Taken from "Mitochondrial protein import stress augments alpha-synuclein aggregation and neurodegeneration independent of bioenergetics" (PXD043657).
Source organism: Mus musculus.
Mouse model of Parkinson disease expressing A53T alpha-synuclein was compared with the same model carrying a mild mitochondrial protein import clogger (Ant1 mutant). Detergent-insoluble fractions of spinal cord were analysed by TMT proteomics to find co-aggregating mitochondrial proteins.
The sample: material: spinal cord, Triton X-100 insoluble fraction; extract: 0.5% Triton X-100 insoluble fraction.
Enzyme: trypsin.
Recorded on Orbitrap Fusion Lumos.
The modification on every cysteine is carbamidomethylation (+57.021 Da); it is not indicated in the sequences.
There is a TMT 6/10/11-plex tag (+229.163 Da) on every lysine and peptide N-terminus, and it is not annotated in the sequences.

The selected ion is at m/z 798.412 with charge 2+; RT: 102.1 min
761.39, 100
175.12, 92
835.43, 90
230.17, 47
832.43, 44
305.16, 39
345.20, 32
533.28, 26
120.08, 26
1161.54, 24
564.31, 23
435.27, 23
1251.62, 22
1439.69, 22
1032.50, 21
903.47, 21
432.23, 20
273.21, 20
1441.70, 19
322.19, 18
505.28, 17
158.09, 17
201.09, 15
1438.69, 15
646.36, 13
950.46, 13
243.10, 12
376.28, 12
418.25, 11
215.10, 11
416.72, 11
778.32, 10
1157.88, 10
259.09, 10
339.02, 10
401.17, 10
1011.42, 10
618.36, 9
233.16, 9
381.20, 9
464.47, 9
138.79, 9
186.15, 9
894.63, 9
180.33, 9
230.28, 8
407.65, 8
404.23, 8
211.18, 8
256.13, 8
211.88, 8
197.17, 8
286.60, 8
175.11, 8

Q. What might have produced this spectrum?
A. DSTLDAAEEIFR
Confidence in the match: 99%

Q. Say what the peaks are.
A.
mz,ion
175.12,y1
322.19,y2
435.27,y3
564.31,y4
835.43,y7
950.46,y8
1251.62,y11
345.20,b1
432.23,b2
533.28,b3
646.36,b4
761.39,b5
832.43,b6
903.47,b7
1032.50,b8
1161.54,b9
158.09,y1-NH3
305.16,y2-NH3
418.25,y3-NH3
404.23,a2
505.28,a3
618.36,a4
201.09,internal AE
259.09,internal EE
401.17,internal AAEE
120.08,imm. F
230.17,cleaved tag

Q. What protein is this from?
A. Kynurenine--oxoglutarate transaminase 3 (Kyat3, Q71RI9), residues 437 to 448.

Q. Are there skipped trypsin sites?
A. No missed sites.